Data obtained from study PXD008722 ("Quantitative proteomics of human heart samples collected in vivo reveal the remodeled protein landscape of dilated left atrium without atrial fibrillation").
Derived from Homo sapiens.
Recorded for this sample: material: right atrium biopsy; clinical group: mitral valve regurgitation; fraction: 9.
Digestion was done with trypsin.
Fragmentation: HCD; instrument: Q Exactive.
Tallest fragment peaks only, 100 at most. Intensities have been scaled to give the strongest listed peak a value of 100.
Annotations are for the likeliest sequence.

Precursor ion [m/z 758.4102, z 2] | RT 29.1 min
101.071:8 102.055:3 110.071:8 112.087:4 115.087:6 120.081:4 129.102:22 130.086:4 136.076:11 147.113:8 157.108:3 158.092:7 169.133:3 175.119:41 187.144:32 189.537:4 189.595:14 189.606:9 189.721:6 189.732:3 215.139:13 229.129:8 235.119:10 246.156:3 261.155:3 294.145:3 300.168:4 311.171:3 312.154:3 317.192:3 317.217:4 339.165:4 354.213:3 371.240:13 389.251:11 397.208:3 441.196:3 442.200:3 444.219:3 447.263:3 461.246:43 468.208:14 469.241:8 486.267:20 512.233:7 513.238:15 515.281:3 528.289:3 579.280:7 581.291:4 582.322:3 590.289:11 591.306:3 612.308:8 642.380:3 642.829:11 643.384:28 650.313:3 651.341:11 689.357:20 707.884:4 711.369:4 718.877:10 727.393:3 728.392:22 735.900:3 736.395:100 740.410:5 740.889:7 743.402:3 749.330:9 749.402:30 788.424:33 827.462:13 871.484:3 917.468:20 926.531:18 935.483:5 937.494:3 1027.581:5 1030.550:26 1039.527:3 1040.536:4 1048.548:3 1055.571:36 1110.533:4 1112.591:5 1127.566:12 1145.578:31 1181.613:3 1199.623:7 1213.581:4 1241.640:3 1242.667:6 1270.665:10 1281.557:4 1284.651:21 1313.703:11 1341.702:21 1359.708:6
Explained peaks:
175.119	y(1)
246.156	y(2)
317.192	y(3)
461.246	y(5)
590.289	y(6)
689.357	y(7)
788.424	y(8)
917.468	y(9)
1030.550	y(10)
1145.578	y(11)
651.341	y(12)++
707.884	y(13)++
215.139	b(2)
371.240	b(3)
486.267	b(4)
728.392	b(6)
827.462	b(7)
926.531	b(8)
1055.571	b(9)
528.289	b(9)++
1112.591	b(10)
1199.623	b(11)
1270.665	b(12)
1341.702	b(13)
157.108	y(1)-H2O
158.092	y(1)-NH3
229.129	y(2)-NH3
300.168	y(3)-NH3
444.219	y(5)-NH3
1127.566	y(11)-H2O
1284.651	y(12)-NH3
642.829	y(12)-NH3++
354.213	b(3)-NH3
469.241	b(4)-NH3
582.322	b(5)-NH3
711.369	b(6)-NH3
1181.613	b(11)-H2O
591.306	b(11)-H2O++
187.144	a(2)
1027.581	a(9)
1242.667	a(12)
1313.703	a(13)
749.402	precursor-H2O++
102.055	imm(E)
112.087	imm(R-NH3)
Likeliest peptide: TIRDLEVVEGSAAR
Certainty: almost certain
Close rivals: n/a
Chemical formula: C63H110N20O23
Calculated mass: 1514.8053 Da
Error: +0.4 ppm
Explained intensity: 58%
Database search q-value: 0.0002
Protein: Myosin light chain kinase, smooth muscle (MYLK, Q15746)
Organism: Homo sapiens